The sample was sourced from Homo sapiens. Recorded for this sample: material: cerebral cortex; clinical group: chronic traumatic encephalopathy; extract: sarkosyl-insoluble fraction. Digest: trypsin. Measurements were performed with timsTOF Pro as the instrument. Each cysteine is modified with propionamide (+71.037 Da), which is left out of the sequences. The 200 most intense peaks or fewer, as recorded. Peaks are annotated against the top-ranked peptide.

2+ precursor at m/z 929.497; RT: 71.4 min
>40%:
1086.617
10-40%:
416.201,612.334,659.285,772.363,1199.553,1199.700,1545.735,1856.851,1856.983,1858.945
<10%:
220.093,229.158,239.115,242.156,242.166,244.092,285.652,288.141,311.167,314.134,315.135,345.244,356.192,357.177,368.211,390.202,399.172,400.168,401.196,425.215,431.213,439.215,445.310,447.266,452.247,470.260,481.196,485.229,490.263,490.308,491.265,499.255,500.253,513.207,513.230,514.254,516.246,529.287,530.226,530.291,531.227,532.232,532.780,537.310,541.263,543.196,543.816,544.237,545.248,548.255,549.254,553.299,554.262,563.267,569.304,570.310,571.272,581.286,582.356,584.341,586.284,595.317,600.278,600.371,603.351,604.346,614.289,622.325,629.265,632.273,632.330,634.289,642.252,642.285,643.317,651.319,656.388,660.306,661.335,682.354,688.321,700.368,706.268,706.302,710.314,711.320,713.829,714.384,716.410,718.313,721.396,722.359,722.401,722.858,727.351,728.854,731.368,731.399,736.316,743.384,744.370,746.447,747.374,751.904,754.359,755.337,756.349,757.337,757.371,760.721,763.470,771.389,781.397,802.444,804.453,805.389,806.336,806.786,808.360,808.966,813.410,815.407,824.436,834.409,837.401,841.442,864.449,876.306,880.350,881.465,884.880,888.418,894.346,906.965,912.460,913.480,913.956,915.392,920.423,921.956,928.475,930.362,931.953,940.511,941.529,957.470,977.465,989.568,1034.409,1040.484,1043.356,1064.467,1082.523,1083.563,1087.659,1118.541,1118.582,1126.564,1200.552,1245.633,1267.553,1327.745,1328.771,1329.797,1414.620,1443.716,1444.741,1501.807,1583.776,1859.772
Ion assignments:
| m/z | ion |
|---|---|
| 345.244 | y3 |
| 763.470 | y7 |
| 989.568 | y9 |
| 1086.617 | y10 |
| 543.816 | y10^2 |
| 1199.700 | y11 |
| 1327.745 | y12 |
| 1501.807 | y13 |
| 244.092 | b2 |
| 357.177 | b3 |
| 531.227 | b4 |
| 659.285 | b5 |
| 772.363 | b6 |
| 229.158 | y2-17 |
| 746.447 | y7-17 |
| 513.207 | b4-18 |
| 642.252 | b5-17 |
| 754.359 | b6-18 |
| 755.337 | b6-17 |
| 744.370 | a6 |
| 544.237 | PPEGY internal |
Call: NELCQLPPEGYVVVVK 90%
Monoisotopic mass: 1856.9706 Da
Backbone bonds with an ion: 8 of 15
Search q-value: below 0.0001